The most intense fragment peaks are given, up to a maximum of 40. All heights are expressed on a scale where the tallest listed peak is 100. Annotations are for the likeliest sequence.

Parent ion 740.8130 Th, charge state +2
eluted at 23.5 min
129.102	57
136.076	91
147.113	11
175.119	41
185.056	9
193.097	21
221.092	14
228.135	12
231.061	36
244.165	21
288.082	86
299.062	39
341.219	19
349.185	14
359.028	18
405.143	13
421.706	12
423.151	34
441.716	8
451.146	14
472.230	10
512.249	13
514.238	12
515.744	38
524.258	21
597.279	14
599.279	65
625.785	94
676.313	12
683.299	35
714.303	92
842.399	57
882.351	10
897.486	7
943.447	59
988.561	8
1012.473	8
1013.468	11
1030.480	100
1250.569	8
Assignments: imm(Y) (136.076) | y1 (175.119) | internal GY-CO (193.097) | internal GY (221.092) | b2 (231.061) | b3 (288.082) | y3 (349.185) | y7^2+ (421.706) | a4 (423.151) | b4 (451.146) | y8^2+ (472.230) | y4 (512.249) | y9^2+ (515.744) | y10^2+ (597.279) | y5 (599.279) | y11^2+ (625.785) | y12^2+ (683.299) | y6 (714.303) | y7 (842.399) | b8 (882.351) | y8 (943.447) | y9-H2O (1012.473) | y9 (1030.480) | y11 (1250.569)
Possible identities:
  DDGYSTKDSYSSR, high
Theoretical neutral mass: 1479.6114 Da | Precursor mass error: +0.0 ppm | Cleavages seen: 11 of 12 | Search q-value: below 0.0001 | Observed mass: 1479.611 Da | Stretches of unproven order: none

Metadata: Species of origin: Mus musculus. The sample: material: nuclear extract; extract: GFP-trap immunoprecipitate. The protease used was trypsin. The mass spectrometer used was Q Exactive HF-X, with HCD as the fragmentation method.